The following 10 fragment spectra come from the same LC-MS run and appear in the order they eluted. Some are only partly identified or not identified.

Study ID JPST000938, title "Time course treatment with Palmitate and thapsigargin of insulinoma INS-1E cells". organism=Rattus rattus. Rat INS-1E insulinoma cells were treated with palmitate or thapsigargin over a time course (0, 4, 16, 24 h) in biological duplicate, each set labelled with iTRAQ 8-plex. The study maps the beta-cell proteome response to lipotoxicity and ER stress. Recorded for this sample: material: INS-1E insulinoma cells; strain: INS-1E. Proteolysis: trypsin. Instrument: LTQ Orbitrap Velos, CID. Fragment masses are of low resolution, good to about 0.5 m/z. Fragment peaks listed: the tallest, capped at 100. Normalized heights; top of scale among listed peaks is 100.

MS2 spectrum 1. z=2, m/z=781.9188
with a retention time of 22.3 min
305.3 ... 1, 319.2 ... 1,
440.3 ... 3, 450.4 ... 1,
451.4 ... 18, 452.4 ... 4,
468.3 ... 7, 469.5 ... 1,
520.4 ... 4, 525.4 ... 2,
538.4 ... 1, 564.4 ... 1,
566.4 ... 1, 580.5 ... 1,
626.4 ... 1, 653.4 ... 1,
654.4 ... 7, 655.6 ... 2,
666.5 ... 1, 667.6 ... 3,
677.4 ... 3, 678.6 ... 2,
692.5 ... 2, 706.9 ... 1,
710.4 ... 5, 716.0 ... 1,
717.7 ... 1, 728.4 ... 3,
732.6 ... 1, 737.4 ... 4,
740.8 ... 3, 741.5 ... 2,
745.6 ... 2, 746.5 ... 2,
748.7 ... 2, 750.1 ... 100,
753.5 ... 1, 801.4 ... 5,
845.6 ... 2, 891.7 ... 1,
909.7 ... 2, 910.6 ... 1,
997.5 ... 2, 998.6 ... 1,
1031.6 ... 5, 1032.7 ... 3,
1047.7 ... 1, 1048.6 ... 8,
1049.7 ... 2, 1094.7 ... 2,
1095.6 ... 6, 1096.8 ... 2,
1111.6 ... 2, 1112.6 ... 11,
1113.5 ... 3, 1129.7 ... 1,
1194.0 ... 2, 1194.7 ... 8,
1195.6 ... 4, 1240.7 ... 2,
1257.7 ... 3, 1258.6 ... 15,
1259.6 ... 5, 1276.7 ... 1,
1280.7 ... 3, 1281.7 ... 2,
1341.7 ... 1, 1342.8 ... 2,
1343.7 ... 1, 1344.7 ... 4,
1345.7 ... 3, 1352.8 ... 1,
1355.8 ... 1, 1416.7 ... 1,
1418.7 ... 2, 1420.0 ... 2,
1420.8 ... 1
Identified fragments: y(1) at 451.4 | y(5) at 909.7 | y(7) at 1095.6 | b(1) at 468.3 | b(2) at 525.4 | b(3) at 654.4 | b(4) at 801.4 | b(7) at 1112.6 | b(7)-H2O at 1094.7 | a(1) at 440.3 | y(1) isotope at 452.4 | b(1) isotope at 469.5 | y(5) isotope at 910.6 | y(7) isotope at 1096.8 | b(7) isotope at 1113.5
Hits: {"[+304.2054]-YGEM[+15.9949]PVDK[+304.2054]": 0.99}
Chemical formula: C55[13C]14H111N15[15N]2O21S
Explained intensity: 23%
Precursor neutral mass: 1561.823 Da

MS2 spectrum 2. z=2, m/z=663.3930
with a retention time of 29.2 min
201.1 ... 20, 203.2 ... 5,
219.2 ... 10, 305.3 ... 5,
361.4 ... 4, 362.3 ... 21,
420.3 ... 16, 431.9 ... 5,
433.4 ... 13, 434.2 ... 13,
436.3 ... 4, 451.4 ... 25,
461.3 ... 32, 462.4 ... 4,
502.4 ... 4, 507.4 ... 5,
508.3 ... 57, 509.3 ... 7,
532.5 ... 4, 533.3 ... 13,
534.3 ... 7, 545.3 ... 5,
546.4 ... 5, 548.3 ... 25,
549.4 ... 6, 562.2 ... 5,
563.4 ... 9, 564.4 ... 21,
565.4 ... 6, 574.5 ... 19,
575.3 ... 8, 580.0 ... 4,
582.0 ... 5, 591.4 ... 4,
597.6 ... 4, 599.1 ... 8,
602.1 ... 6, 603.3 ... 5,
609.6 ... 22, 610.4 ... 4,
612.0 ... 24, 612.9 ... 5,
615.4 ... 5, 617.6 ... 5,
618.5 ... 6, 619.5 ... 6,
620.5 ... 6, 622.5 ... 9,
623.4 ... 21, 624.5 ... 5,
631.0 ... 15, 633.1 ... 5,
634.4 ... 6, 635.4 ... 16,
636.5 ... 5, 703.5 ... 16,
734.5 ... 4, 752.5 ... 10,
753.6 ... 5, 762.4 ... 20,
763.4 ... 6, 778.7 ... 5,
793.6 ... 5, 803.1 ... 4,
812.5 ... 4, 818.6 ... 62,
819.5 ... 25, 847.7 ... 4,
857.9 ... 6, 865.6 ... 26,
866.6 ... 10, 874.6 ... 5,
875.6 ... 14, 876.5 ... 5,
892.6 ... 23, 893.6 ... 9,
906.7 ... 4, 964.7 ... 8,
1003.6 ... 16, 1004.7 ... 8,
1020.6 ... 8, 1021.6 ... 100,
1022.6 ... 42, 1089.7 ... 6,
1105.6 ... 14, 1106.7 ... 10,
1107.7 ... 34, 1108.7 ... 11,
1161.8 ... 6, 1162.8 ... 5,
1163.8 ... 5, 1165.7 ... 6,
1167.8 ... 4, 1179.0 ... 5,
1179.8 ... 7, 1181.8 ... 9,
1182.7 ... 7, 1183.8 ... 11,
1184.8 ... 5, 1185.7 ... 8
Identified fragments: y(1) at 451.4 | y(2) at 508.3 | y(3) at 623.4 | y(4) at 752.5 | y(5) at 865.6 | y(6) at 964.7 | b(1) at 362.3 | b(2) at 461.3 | b(3) at 574.5 | b(4) at 703.5 | b(5) at 818.6 | b(6) at 875.6 | y(4)-H2O at 734.5 | a(2) or y(1)-H2O at 433.4 | b(2) isotope at 462.4 | y(2) isotope at 509.3 | b(3) isotope at 575.3 | y(3) isotope at 624.5 | y(4) isotope at 753.6 | b(5) isotope at 819.5 | y(5) isotope at 866.6 | b(6) isotope at 876.5
Hits: {"[+304.2054]-GVLEDGK[+304.2054]": 0.90}
Chemical formula: C44[13C]14H100N14[15N]2O18
Explained intensity: 33%
Precursor neutral mass: 1324.771 Da

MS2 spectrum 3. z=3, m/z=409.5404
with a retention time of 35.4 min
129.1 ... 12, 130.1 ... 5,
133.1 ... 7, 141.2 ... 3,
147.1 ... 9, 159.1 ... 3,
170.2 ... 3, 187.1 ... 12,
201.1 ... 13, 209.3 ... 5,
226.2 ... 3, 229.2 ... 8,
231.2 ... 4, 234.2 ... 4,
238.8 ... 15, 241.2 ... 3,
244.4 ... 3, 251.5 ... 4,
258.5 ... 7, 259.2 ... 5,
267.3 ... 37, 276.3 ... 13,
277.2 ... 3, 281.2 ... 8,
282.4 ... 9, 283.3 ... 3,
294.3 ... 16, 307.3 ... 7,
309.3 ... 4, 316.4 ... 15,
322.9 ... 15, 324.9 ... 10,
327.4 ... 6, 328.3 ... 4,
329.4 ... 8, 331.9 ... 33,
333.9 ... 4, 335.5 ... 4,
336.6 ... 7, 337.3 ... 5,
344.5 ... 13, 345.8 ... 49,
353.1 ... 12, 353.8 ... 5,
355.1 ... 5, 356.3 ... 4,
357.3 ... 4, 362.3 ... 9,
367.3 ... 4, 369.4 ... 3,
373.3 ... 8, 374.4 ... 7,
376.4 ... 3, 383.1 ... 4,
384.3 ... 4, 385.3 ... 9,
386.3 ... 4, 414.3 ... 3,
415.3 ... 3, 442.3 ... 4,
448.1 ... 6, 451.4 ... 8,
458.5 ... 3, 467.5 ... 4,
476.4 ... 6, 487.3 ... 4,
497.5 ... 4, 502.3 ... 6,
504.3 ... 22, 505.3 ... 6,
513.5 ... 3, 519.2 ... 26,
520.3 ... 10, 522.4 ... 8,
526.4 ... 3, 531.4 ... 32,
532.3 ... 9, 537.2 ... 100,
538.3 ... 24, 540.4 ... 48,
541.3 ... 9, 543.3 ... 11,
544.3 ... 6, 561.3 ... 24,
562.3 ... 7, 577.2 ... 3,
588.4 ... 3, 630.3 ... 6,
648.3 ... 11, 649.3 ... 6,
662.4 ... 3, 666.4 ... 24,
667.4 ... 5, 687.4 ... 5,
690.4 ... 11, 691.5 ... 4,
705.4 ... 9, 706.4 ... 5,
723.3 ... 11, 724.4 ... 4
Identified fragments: y(2) at 276.3 | y(4) at 504.3 | y(5) at 561.3 | y(5)++ at 281.2 | y(6) at 662.4 | y(6)++ at 331.9 | b(3) at 666.4 | b(4) at 723.3 | b(4)++ at 362.3 | b(3)-H2O at 648.3 | b(4)-H2O at 705.4 | a(2) at 537.2 | y(4) isotope at 505.3 | y(5) isotope at 562.3 | b(3)-H2O isotope at 649.3 | b(3) isotope at 667.4 | b(4)-H2O isotope at 706.4 | b(4) isotope at 724.4
Hits: {"[+304.2054]-METGNNTR": 0.50}
Precursor neutral mass: 1225.599 Da

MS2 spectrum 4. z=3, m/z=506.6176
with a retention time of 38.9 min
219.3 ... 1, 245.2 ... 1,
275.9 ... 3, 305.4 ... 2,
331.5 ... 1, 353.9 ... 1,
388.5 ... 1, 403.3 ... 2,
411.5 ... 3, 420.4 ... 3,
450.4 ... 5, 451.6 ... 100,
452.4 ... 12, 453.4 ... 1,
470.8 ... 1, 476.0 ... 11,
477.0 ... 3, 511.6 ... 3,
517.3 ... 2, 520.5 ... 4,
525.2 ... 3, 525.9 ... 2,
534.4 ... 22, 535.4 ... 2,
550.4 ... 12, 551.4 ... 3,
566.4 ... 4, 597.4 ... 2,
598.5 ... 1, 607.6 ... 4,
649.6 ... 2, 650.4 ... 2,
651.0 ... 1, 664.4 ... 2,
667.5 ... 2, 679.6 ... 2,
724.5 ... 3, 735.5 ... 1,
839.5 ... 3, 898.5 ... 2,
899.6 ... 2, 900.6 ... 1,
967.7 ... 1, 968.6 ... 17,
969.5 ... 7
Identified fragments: y(1) at 451.6 | y(2) at 550.4 | y(2)++ at 275.9 | b(2) at 566.4 | b(3) at 667.5 | b(4) at 724.5 | b(5) at 839.5 | b(5)++ at 420.4 | b(6) at 968.6 | b(3)-NH3 at 650.4 | b(6)-H2O++ at 476.0 | y(2) isotope at 551.4 | b(6) isotope at 969.5
Hits: {"[+304.2054]-FNTGDEVK[+304.2054]": 0.99}
Chemical formula: C53[13C]14H108N16[15N]2O21
Explained intensity: 64%
Precursor neutral mass: 1516.831 Da

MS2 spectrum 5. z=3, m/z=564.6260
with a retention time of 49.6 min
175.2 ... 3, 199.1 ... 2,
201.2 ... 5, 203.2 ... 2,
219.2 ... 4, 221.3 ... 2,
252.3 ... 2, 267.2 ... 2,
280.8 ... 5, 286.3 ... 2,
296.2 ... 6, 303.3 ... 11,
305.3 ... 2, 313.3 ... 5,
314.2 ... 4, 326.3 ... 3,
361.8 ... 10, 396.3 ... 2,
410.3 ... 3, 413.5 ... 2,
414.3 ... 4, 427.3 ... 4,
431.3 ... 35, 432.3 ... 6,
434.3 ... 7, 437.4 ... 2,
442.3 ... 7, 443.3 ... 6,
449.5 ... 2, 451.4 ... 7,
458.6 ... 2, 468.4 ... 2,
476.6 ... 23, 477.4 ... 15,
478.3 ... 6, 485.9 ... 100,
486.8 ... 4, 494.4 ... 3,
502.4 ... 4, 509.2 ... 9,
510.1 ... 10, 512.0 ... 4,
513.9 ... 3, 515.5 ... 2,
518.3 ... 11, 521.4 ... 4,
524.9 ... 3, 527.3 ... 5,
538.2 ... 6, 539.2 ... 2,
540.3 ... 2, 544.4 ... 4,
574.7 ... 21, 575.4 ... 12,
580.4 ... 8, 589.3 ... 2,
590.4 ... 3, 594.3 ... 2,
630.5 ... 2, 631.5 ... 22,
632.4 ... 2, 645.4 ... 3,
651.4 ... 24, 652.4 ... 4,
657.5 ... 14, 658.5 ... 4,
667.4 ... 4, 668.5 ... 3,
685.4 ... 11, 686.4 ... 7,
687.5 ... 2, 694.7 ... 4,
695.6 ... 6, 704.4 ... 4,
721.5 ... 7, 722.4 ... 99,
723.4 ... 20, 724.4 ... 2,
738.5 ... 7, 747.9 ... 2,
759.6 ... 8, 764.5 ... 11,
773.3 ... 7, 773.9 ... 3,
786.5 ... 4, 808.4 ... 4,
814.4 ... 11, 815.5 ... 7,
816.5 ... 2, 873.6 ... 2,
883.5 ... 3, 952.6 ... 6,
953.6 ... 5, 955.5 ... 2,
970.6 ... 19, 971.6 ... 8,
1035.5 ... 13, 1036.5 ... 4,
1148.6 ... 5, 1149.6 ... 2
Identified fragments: y(1) at 175.2 | y(2) at 303.3 | y(3) at 431.3 | y(4) at 544.4 | y(5) at 657.5 | y(6) at 786.5 | y(7) at 873.6 | y(8) at 970.6 | y(8)++ at 485.9 | y(9)++ at 521.4 | b(1) at 434.3 | b(2) at 594.3 | b(3) at 651.4 | b(4) at 722.4 | b(4)++ at 361.8 | b(7) at 1035.5 | b(7)++ at 518.3 | b(8) at 1148.6 | b(8)++ at 574.7 | b(9)++ at 631.5 | y(2)-NH3 at 286.3 | y(3)-NH3 at 414.3 | b(4)-H2O at 704.4 | b(7)-H2O++ at 509.2 | y(3) isotope at 432.3 | b(3) isotope at 652.4 | y(5) isotope at 658.5 | b(4) isotope at 723.4 | y(8) isotope at 971.6 | b(7) isotope at 1036.5 | b(8) isotope at 1149.6
Hits: {"[+304.2054]-EC[+57.0215]GAPSELLQQR": 0.99}
Chemical formula: C63[13C]7H118N21[15N]O24S
Explained intensity: 59%
Precursor neutral mass: 1690.856 Da

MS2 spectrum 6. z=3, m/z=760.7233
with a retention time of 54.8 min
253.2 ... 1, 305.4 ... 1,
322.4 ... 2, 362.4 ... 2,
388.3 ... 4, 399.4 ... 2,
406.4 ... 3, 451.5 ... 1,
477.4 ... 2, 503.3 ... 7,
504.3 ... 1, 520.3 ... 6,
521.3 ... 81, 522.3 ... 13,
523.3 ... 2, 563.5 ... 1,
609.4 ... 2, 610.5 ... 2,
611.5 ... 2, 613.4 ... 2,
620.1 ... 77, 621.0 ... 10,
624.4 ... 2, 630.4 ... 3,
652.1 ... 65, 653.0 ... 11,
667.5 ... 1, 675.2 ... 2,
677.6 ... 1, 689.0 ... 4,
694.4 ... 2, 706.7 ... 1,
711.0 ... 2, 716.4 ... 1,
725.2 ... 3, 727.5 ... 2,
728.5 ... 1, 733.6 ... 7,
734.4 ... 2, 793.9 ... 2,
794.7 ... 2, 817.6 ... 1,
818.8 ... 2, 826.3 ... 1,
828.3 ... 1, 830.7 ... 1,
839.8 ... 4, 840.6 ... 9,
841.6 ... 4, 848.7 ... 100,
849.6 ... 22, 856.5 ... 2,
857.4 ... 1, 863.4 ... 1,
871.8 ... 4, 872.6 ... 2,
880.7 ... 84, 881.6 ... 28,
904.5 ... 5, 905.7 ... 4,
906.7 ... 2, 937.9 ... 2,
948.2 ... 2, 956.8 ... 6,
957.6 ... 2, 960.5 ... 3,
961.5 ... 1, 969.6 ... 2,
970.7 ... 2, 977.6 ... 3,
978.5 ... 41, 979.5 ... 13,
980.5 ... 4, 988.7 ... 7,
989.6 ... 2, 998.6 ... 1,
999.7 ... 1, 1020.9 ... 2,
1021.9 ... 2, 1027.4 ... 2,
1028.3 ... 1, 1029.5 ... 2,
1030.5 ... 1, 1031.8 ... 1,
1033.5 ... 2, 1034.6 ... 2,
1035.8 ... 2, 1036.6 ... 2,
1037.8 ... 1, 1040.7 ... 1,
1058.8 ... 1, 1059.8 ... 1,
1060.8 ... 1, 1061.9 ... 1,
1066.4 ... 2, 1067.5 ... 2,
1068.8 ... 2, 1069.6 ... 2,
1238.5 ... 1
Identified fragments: y(5) at 694.4 | y(7) at 904.5 | y(10)++ at 652.1 | y(15)++ at 880.7 | b(1) at 406.4 | b(2) at 521.3 | b(7) at 978.5 | b(10)++ at 689.0 | b(12)++ at 793.9 | b(2)-H2O at 503.3 | b(7)-H2O at 960.5 | b(2)-H2O isotope at 504.3 | b(2) isotope at 522.3 | b(7)-H2O isotope at 961.5 | b(7) isotope at 979.5
Hits: {"[+304.2054]-TDPGTSDLREPLPM[+15.9949]QFR": 0.99}
Chemical formula: C91[13C]7H158N27[15N]O32S
Explained intensity: 44%
Precursor neutral mass: 2279.148 Da

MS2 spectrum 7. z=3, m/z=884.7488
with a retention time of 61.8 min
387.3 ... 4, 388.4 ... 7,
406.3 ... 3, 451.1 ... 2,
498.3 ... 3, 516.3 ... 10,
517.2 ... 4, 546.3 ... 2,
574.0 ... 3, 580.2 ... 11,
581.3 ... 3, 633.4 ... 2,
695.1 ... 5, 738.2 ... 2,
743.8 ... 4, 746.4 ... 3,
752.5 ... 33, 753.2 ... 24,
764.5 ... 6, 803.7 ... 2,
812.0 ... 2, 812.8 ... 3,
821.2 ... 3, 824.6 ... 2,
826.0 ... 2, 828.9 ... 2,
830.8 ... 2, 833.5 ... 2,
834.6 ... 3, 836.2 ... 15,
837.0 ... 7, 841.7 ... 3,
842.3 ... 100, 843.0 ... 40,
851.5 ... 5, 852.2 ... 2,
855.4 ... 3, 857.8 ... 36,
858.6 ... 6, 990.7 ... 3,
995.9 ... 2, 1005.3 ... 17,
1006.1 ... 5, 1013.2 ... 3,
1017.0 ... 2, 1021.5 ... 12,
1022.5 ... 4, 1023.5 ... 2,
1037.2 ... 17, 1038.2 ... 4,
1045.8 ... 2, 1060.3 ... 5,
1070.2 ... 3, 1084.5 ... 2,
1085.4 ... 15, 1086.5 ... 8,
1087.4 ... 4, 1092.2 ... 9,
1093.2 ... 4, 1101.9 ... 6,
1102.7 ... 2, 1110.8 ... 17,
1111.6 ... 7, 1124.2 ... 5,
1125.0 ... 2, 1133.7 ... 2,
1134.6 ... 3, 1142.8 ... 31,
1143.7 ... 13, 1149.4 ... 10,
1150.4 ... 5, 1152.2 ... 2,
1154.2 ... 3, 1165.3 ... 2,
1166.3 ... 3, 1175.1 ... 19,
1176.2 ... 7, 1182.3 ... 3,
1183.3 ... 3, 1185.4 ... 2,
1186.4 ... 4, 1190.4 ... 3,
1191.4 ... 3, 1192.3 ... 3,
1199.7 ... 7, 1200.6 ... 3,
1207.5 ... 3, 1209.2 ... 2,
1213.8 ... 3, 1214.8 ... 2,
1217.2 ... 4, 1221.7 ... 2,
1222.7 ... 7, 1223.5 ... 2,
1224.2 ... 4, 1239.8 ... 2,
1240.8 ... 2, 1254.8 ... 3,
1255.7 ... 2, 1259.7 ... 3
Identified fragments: y(3) at 451.1 | y(4) at 580.2 | y(6) at 855.4 | y(8) at 1149.4 | b(1) at 406.3 | b(5) at 764.5 | b(7) at 990.7 | b(12)++ at 752.5 | b(16)++ at 1037.2 | b(18)++ at 1175.1 | y(4) isotope at 581.3 | y(8) isotope at 1150.4
Hits: {"[+304.2054]-TSASIILRGANDFM[+15.9949]C[+57.0215]DEM[+15.9949]ER": 0.99}
Chemical formula: C101[13C]7H178N31[15N]O39S3
Explained intensity: 16%
Precursor neutral mass: 2651.225 Da

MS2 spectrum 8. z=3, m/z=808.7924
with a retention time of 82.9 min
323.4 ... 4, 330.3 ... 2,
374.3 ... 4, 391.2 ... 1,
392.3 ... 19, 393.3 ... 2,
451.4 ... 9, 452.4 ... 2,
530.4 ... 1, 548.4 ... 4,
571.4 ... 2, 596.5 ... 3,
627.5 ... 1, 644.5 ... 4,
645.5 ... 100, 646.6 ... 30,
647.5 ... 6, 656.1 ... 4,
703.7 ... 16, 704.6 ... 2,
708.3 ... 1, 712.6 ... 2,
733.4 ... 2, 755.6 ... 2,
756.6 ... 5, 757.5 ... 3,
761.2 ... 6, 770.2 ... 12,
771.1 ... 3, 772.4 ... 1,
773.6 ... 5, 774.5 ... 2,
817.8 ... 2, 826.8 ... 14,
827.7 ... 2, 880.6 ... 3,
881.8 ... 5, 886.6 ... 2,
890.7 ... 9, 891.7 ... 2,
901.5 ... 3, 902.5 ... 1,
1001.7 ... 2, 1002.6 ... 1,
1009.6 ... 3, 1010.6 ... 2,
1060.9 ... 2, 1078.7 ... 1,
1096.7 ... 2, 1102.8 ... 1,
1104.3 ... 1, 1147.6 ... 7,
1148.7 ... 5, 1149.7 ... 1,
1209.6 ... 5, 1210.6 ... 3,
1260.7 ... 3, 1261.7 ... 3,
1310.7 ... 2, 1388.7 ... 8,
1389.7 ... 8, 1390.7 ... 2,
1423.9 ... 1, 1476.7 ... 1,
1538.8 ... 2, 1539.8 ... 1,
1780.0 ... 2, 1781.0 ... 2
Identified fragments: y(1) at 451.4 | y(2) at 548.4 | y(3) at 645.5 | y(3)++ at 323.4 | y(4) at 773.6 | y(5) at 886.6 | y(6) at 1001.7 | b(1) at 392.3 | b(5) at 880.6 | b(6) at 1009.6 | b(8) at 1209.6 | b(9) at 1310.7 | b(10) at 1423.9 | b(10)++ at 712.6 | b(11) at 1538.8 | b(11)++ at 770.2 | b(12)++ at 826.8 | b(13) at 1780.0 | b(13)++ at 890.7 | y(4)-NH3 at 756.6 | b(8)-H2O++ at 596.5 | b(10)-H2O++ at 703.7 | b(11)-H2O++ at 761.2 | b(1) isotope at 393.3 | y(1) isotope at 452.4 | y(3) isotope at 646.6 | y(4)-NH3 isotope at 757.5 | y(4) isotope at 774.5 | y(6) isotope at 1002.6 | b(6) isotope at 1010.6 | b(8) isotope at 1210.6 | b(11) isotope at 1539.8 | b(13) isotope at 1781.0
Hits: {"[+304.2054]-SPPFFESLTLDLQPPK[+304.2054]": 0.99}
Chemical formula: C100[13C]14H178N24[15N]2O31
Explained intensity: 74%
Precursor neutral mass: 2423.355 Da

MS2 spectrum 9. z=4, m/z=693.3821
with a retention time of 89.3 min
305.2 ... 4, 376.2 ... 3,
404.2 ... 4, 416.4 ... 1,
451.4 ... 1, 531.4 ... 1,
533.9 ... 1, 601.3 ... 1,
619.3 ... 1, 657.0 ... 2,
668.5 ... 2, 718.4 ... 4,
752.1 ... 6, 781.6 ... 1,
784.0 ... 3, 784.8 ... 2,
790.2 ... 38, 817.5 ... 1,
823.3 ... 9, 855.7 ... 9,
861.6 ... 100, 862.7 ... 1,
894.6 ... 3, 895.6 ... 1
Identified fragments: y(4) at 416.4 | y(5) at 531.4 | y(6) at 668.5 | y(8) at 894.6 | y(17)+++ at 718.4 | y(18)+++ at 752.1 | y(19)+++ at 790.2 | y(20)+++ at 823.3 | y(21)+++ at 861.6 | b(2) at 305.2 | b(3) at 404.2 | b(5) at 619.3 | a(3) at 376.2 | y(8) isotope at 895.6
Hits: {"[+42.0106]-M[+15.9949]DVNTALQEVLK[+304.2054]TALIHDGLAR": 0.99}
Chemical formula: C113[13C]7H204N33[15N]O38S
Explained intensity: 88%
Precursor neutral mass: 2769.499 Da

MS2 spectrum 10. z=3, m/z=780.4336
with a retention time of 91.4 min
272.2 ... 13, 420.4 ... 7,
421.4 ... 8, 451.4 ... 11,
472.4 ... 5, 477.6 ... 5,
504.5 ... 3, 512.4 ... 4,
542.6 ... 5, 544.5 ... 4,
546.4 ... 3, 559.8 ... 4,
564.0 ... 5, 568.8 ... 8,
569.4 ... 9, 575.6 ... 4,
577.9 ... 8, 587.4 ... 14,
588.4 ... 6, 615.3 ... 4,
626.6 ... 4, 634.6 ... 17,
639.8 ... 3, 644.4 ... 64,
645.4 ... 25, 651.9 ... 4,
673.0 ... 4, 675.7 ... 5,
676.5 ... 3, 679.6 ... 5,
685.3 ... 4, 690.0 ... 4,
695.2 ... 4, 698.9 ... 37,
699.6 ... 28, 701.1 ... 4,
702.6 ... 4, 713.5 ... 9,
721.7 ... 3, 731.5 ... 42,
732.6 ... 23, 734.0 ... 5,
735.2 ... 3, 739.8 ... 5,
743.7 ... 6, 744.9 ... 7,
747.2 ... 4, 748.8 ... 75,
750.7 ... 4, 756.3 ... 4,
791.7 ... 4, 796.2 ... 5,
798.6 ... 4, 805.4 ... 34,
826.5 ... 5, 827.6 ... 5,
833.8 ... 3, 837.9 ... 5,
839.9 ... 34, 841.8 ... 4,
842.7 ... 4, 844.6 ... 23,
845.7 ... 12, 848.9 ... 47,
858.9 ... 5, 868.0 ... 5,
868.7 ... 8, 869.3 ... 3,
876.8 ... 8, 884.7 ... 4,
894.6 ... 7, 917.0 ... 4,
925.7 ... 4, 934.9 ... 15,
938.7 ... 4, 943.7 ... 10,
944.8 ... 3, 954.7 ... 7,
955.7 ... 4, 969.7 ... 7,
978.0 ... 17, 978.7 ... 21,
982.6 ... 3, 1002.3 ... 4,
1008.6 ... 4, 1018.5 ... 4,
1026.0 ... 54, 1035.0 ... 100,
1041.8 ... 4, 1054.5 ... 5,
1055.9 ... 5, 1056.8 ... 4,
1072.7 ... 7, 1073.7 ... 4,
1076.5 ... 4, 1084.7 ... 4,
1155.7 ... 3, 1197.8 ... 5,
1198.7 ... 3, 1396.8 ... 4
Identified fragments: y(2) at 272.2 | y(5) at 587.4 | y(6) at 644.4 | y(7) at 731.5 | y(8) at 844.6 | y(9) at 943.7 | y(10) at 1072.7 | b(1) at 420.4 | b(6) at 954.7 | b(7) at 1041.8 | b(9)++ at 634.6 | b(10) at 1396.8 | b(10)++ at 698.9 | b(11)++ at 748.8 | b(12)++ at 805.4 | b(13)++ at 848.9 | b(15)++ at 934.9 | b(16)++ at 978.0 | b(17)++ at 1035.0 | y(8)-H2O at 826.5 | y(5) isotope at 588.4 | y(6) isotope at 645.4 | y(7) isotope at 732.6 | y(8) isotope at 845.7 | y(9) isotope at 944.8 | b(6) isotope at 955.7 | y(10) isotope at 1073.7
Hits: {"[+304.2054]-DGHNLISLLEVLSGDSLPR": 0.99}
Chemical formula: C95[13C]7H171N28[15N]O33
Explained intensity: 57%
Precursor neutral mass: 2338.279 Da